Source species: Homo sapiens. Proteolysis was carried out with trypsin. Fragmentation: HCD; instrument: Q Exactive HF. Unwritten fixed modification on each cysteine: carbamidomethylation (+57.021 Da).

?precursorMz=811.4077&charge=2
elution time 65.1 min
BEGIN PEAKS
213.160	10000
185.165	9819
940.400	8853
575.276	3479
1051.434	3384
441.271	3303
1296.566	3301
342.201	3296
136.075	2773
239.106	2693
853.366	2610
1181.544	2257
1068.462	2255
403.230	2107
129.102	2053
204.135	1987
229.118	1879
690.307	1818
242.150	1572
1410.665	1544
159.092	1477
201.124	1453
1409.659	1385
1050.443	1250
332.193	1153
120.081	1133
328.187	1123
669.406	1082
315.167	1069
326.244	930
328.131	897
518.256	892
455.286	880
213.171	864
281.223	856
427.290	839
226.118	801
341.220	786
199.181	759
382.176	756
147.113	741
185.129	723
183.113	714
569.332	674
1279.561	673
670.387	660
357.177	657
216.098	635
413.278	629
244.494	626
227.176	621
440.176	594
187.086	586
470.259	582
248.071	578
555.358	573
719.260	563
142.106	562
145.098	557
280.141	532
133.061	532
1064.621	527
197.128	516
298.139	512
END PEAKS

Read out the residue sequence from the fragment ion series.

The precursor at m/z 811.4077 with charge 2+ has a neutral mass of 1620.801 Da.

Starting from water plus a proton (19.018), the y series reads from the C-terminus:
y1 147.113: +128.095 = K
y2 204.135: +57.022 = G
y3 332.193: +128.058 = Q
y4 403.230: +71.037 = A
y5 518.256: +115.026 = D
y6 575.276: +57.020 = G
y7 690.307: +115.031 = D
y8 853.366: +163.059 = Y
y9 940.400: +87.034 = S
y10 1068.462: +128.062 = Q
y11 1181.544: +113.082 = L/I
y12 1296.566: +115.022 = D
y13 1409.659: +113.093 = L/I
What is left from the last y ion to MH+: 212.15 = maybe L/I + V; order not shown

The b series is read from the N-terminus and starts from a proton (1.007):
b2 213.160: +212.153 = maybe L/I + V; order not shown
b3 326.244: +113.084 = L/I
b4 441.271: +115.027 = D

These steps get as far as <gap 212.153>LDLQSYDGDAQGK, leaving the gaps open. Leu and Ile weigh the same, so both are written L.

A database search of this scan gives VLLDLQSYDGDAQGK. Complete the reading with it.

Gap 212.153 -> VL (212.152)
Peptide mass: 1620.800 Da (calculated).

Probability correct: 99%
Explained peaks: b2 = 213.160, a2 = 185.165, y9 = 940.400, y6 = 575.276, y10-NH3 = 1051.434, b4 = 441.271, y12 = 1296.566, int(LLD) = 342.201, imm. Y = 136.075, y8 = 853.366, y11 = 1181.544, y10 = 1068.462, y4 = 403.230, y1-H2O = 129.102, y2 = 204.135, int(LD) = 229.118, y7 = 690.307, int(LQ) = 242.150, y13 13C = 1410.665, int(LD-CO) = 201.124, y13 = 1409.659, y10-H2O = 1050.443, y3 = 332.193, y3-NH3 = 315.167, b3 = 326.244, y5 = 518.256, int(LLDL) = 455.286, int(LL-CO) = 199.181, y1 = 147.113, int(DLQ) = 357.177, int(QS) = 216.098, a4 = 413.278, int(LL) = 227.176, int(LDLQ) = 470.259